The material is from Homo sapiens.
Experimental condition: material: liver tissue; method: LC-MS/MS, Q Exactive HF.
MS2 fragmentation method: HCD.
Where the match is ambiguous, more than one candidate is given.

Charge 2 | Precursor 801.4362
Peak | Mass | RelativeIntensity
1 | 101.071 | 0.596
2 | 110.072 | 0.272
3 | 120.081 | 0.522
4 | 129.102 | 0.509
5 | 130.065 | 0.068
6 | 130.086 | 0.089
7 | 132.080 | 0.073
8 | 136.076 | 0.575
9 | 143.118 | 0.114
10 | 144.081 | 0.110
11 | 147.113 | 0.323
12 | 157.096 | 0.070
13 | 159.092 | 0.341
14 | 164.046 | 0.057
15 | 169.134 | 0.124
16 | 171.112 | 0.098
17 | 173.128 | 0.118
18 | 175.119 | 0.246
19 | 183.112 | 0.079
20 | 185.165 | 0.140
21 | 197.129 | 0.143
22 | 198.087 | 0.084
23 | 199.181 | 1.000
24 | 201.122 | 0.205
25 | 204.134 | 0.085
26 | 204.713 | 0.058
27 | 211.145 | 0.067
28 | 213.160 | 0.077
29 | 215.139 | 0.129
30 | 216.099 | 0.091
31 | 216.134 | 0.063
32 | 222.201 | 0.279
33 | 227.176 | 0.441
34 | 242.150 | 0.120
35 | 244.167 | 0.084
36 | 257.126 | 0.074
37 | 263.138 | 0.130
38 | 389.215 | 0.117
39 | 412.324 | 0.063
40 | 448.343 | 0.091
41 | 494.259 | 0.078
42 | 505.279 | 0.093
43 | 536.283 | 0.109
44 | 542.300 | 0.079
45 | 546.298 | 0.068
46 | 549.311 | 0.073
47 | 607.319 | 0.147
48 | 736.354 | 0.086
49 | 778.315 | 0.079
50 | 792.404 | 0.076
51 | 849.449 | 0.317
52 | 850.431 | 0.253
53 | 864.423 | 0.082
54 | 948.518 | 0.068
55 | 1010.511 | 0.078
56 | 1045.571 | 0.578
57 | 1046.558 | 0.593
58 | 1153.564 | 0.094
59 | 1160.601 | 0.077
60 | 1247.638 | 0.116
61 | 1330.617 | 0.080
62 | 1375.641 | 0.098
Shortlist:
  LLQSN[Deamidated]PVLEAFGNAK, probability 85%
Calculated mass: 1600.8461 Da | Backbone bonds with an ion: 10 of 14 | Observed mass: 1600.858 Da | Stretches of unproven order: L8-E9, G12-A14
Fragment ions:
| m/z | ion |
|---|---|
| 199.181 | a2 |
| 101.071 | imm. Q |
| 1045.571 | y10 |
| 120.081 | imm. F |
| 129.102 | y1-H2O |
| 227.176 | b2 |
| 147.113 | y1 |
| 849.449 | y8 |
| 201.122 | y2-NH3 |
| 607.319 | y6 |
| 389.215 | y4 |
| 1247.638 | y12 |
| 536.283 | y5 |
| 130.086 | y1-NH3 |
| 1160.601 | y11 |
| 948.518 | y9 |